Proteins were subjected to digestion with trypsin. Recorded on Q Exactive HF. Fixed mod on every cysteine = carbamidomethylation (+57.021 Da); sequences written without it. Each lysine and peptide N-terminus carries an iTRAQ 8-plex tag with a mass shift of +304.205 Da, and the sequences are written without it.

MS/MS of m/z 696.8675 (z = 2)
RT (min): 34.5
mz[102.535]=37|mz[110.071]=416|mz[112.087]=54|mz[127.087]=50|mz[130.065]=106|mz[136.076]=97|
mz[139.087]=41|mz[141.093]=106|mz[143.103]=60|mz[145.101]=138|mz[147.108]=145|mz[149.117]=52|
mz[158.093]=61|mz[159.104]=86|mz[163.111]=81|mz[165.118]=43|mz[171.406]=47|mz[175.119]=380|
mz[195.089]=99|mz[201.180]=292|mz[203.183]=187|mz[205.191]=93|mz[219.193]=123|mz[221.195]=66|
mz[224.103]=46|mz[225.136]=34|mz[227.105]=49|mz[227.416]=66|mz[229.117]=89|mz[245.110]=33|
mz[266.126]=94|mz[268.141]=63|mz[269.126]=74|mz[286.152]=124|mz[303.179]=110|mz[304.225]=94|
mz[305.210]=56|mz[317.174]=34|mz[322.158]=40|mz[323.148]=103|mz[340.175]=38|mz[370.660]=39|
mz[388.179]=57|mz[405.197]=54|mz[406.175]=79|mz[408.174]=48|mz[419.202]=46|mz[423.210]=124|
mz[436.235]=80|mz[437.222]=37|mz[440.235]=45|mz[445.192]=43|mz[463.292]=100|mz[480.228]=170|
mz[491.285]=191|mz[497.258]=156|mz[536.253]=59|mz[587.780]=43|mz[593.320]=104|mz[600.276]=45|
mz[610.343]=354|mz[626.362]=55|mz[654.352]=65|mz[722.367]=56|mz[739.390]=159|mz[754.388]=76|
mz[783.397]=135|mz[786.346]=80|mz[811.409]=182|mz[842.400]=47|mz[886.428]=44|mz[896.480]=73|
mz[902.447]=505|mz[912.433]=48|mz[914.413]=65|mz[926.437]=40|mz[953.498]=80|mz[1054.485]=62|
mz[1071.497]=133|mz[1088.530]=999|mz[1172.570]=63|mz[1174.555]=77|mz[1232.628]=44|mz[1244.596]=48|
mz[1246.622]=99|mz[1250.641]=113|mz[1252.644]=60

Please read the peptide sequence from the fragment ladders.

The precursor appears at m/z 696.8675 with charge 2+; its neutral mass is 1391.720 Da.

Reading from the C-terminal end, the y series starts at water plus a proton (19.018):
y1 175.119: +156.101 = R
y2 303.179: +128.060 = Q
y3 440.235: +137.056 = H
y4 497.258: +57.023 = G
y5 610.343: +113.085 = L/I
y6 739.390: +129.047 = E
y7 902.447: +163.057 = Y
MH+ minus the last y ion: 490.28 = W with the terminal +304.21

We read the b series from the N-terminus, starting from a proton (1.007):
b1 491.285: +490.278 = W with the terminal +304.21
b2 654.352: +163.067 = Y
b3 783.397: +129.045 = E
b4 896.480: +113.083 = L/I
b5 953.498: +57.018 = G
(MH+ - H2O) less the final b ion: 421.22 = unidentified residues

So the match is WYELGHQR, and its mass works out to 1391.725 Da. Caveat: nothing in these steps tells L from I.

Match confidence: 99%
Ions assigned: {"H immonium": 110.071, "R-NH3 immonium": 112.087, "Y immonium": 136.076, "y1-NH3": 158.093, "y1": 175.119, "y2-NH3": 286.152, "y2": 303.179, "tag ion": 305.210, "internal GHQ": 323.148, "y3-NH3": 423.210, "y3": 440.235, "a1": 463.292, "y4-NH3": 480.228, "b1": 491.285, "y4": 497.258, "y5-NH3": 593.320, "y5": 610.343, "a2": 626.362, "b2": 654.352, "y6": 739.390, "b3": 783.397, "b4": 896.480, "y7": 902.447, "b5": 953.498}